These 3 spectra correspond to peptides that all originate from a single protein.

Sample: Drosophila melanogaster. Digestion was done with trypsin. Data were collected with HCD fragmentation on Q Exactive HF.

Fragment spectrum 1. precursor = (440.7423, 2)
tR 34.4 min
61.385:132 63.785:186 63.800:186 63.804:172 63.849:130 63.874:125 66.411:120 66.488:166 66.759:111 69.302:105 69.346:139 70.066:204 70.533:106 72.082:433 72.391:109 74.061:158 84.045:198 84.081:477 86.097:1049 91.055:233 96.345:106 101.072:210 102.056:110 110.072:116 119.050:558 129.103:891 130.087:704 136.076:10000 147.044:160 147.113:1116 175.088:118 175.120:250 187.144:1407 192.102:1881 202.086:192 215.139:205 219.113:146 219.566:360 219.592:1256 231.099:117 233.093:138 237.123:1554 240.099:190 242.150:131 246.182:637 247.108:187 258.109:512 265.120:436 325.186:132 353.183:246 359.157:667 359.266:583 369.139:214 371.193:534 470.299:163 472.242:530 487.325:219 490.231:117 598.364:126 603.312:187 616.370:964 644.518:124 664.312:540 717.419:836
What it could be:
1. YTEQLVK (0.99)
Peak annotations: [(136.076, "imm(Y)"), (237.123, "a2+"), (147.113, "y1+"), (86.097, "imm(L/I)"), (616.370, "y5+"), (129.103, "y1-H2O+"), (717.419, "y6+"), (130.087, "y1-NH3+"), (359.157, "int TEQ"), (246.182, "y2+"), (359.266, "y3+"), (371.193, "int EQL"), (472.242, "int TEQL"), (258.109, "int EQ"), (84.081, "imm(K-NH3)"), (265.120, "b2+"), (72.082, "imm(V)"), (353.183, "int EQL-H2O"), (487.325, "y4+"), (101.072, "imm(Q)"), (84.045, "imm(E-H2O)"), (240.099, "int EQ-H2O"), (247.108, "b2-H2O+"), (470.299, "y4-NH3+"), (74.061, "imm(T)"), (242.150, "int QL"), (598.364, "y5-H2O+"), (231.099, "int TE"), (102.056, "imm(E)")]

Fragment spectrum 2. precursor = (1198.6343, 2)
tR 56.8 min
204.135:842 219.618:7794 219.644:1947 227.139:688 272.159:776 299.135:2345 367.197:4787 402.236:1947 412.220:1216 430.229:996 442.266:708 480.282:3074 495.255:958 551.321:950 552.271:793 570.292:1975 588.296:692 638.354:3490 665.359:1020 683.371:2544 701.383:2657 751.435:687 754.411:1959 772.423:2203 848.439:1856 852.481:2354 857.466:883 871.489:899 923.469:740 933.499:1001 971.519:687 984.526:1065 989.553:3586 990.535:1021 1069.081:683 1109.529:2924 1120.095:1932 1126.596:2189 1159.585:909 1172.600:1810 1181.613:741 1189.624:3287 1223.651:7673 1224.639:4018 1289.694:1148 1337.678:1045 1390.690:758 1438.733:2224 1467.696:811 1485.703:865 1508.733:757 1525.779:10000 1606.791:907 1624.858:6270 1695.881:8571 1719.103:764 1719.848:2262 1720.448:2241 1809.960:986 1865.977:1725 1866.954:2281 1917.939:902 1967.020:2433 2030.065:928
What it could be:
1. ASTGLTGLAVSTNPHHTLSALYGK (0.99)
Peak annotations: [(1525.779, "y14+"), (1695.881, "y16+"), (1223.651, "y11+"), (1624.858, "y15+"), (367.197, "y3+"), (989.553, "y9+"), (638.354, "y6+"), (1189.624, "prec-H2O++"), (480.282, "y4+"), (701.383, "b8+"), (683.371, "b8-H2O+"), (1967.020, "y19+"), (852.481, "y8+"), (299.135, "b4-H2O+"), (1438.733, "y13+"), (772.423, "b9+"), (1126.596, "y10+"), (570.292, "b7-H2O+"), (754.411, "b9-H2O+"), (402.236, "a5+"), (848.439, "y16++"), (1865.977, "y18+"), (412.220, "b5-H2O+"), (1337.678, "y12+"), (933.499, "y18++"), (430.229, "b5+"), (551.321, "y5+"), (2030.065, "b21+"), (871.489, "b10+"), (204.135, "y2+"), (272.159, "int TGL"), (1390.690, "b15-NH3+"), (1508.733, "y14-NH3+"), (923.469, "b19++"), (588.296, "b7+"), (751.435, "y7+"), (971.519, "y9-H2O+"), (1069.081, "y21++")]

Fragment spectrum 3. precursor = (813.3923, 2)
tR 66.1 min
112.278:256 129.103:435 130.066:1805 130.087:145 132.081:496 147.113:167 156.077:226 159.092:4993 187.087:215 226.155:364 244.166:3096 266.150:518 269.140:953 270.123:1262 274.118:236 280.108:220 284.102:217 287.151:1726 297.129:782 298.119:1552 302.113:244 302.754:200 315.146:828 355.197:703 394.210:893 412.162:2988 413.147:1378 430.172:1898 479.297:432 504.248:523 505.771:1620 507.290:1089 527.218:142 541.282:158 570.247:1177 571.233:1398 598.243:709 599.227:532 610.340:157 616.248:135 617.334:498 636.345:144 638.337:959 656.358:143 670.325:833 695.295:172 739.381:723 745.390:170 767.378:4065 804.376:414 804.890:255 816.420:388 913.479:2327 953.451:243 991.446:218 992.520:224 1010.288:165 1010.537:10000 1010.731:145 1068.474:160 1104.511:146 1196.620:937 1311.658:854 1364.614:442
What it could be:
1. QWDWPPAQIMEPK (0.99)
Peak annotations: [(1010.537, "y9+"), (159.092, "imm(W)"), (244.166, "y2+"), (412.162, "b3-H2O+"), (913.479, "y8+"), (430.172, "b3+"), (287.151, "a2+"), (505.771, "y9++"), (298.119, "b2-NH3+"), (413.147, "b3-NH3+"), (507.290, "int PPAQI"), (638.337, "int PPAQIM"), (1196.620, "y10+"), (394.210, "int PPAQ"), (1311.658, "y11+"), (670.325, "int PAQIME"), (315.146, "b2+"), (598.243, "b4-H2O+"), (355.197, "y3-H2O+"), (599.227, "b4-NH3+"), (504.248, "y4+"), (266.150, "int PPA"), (617.334, "y5+"), (1364.614, "b11-H2O+"), (129.103, "y1-H2O+"), (816.420, "y7+"), (226.155, "y2-H2O+"), (804.890, "prec-NH3++"), (302.113, "int WD"), (274.118, "int WD-CO"), (992.520, "y9-H2O+"), (991.446, "b8-H2O+"), (695.295, "b5-H2O+"), (745.390, "y6+"), (147.113, "y1+"), (541.282, "int PAQIM"), (130.087, "y1-NH3+"), (616.248, "b4+")]

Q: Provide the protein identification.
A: NADH dehydrogenase (Ubiquinone) 13 kDa B subunit (ND-13B, Q9VTB4).

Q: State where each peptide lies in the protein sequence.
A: ASTGLTGLAVSTNPHHTLSALYGK (7-30), YTEQLVK (47-53), QWDWPPAQIMEPK (111-123).

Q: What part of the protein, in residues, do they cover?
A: Together they cover 44 out of 124 residues (35%).